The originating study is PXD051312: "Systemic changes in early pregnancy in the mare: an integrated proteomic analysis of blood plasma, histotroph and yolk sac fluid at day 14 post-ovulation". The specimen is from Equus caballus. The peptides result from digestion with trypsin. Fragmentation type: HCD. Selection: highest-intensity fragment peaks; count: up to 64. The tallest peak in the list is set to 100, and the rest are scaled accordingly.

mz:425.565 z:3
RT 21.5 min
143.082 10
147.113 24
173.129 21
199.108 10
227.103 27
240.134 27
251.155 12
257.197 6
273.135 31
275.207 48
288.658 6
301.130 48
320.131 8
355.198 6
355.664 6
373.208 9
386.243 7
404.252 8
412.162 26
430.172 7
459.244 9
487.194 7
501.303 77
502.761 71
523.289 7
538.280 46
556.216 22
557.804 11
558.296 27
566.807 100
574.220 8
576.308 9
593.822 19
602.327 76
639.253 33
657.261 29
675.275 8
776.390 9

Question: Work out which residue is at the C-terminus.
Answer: Lysine (K)

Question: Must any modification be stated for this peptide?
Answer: No, none.

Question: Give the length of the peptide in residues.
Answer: Its length is 12 residues.

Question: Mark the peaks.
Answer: {"y10++": 566.807, "y11++": 602.327, "y5-H2O": 558.296, "y1": 147.113, "y10-H2O++": 557.804, "b2": 143.082, "y5": 576.308, "y7": 776.390, "y9++": 523.289, "y5++": 288.658}

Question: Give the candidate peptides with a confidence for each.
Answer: AASLRAESRGEK
Match probability: 99%
Other candidates: nothing close
Probably mixed in: HYEGSTVPEKK/3 at m/z 425.55, with y2 275.207, b2 301.130, y3 404.252, b3 430.172, b4 487.194, y4 501.303, b6 675.275